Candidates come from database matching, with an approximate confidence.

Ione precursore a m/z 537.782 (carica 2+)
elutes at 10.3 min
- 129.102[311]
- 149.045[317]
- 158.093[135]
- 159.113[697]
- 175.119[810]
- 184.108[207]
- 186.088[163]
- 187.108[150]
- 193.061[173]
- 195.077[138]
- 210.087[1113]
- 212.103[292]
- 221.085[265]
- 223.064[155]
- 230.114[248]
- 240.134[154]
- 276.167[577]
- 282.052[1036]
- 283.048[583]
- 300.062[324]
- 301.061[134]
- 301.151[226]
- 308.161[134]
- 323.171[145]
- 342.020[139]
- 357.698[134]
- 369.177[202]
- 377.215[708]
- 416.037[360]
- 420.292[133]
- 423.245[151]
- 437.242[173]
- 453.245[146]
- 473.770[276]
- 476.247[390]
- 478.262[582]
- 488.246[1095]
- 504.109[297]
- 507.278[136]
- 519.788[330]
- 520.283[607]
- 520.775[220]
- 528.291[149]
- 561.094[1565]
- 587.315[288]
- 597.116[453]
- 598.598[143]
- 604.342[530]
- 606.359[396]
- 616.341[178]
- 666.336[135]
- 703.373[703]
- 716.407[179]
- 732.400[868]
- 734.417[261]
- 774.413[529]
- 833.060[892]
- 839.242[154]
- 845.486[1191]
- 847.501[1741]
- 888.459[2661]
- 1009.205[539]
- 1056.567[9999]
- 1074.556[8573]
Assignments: y1-NH3+ 158.093, a2+ 159.113, y1+ 175.119, b2+ 187.108, b3+ 301.151, y4+ 488.246, b6+ 587.315, y5+ 616.341, y6+ 703.373, y7+ 774.413, y8+ 888.459, parent+ 1074.556
Putative IDs:
1) SVNASKPSER (99%)
Chemical formula: C43H75N15O17
Calculated mass: 1073.5465 Da
Bond coverage: 6 of 9
Precursor neutral mass: 1073.549 Da
Order not fixed by the main ion series: S1-V2, P7-E9

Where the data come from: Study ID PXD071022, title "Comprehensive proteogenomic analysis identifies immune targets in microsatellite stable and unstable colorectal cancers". The sample material stems from Homo sapiens. Sample conditions: material: primary tumor tissue (colon); clinical group: colorectal adenocarcinoma; extract: HLA class I peptides (W6/32 immunoprecipitation). There was no protease digestion in this experiment. Acquisition was done on Orbitrap Ascend.